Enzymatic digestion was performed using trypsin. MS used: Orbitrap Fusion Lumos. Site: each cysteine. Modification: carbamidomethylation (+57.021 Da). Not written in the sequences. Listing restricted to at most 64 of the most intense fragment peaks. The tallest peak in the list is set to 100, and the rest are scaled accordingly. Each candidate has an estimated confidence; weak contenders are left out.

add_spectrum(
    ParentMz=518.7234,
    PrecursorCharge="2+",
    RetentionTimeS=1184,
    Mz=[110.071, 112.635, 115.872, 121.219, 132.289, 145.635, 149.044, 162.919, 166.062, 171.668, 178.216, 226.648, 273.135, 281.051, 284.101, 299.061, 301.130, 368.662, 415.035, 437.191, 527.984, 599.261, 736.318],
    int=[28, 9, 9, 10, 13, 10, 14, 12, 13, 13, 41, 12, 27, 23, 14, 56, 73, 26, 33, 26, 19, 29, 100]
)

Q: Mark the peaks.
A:
m/z 599.261: y_4
m/z 736.318: y_5
m/z 368.662: y_5²⁺
m/z 437.191: y_6²⁺
m/z 301.130: b_2
m/z 273.135: a_2
m/z 110.071: Imm-H

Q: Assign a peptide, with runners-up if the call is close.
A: YHHYCTR
Match confidence: near certain

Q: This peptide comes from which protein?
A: RPE-retinal G protein-coupled receptor (RGR, P47804), residues 114 to 120.

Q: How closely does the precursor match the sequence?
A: The error is -2.2 ppm, given a calculated m/z of 518.7245.

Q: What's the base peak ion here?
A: The peak at m/z 736.318 belongs to y_5, i.e. the last 5 residues (HYCTR), charge 1+.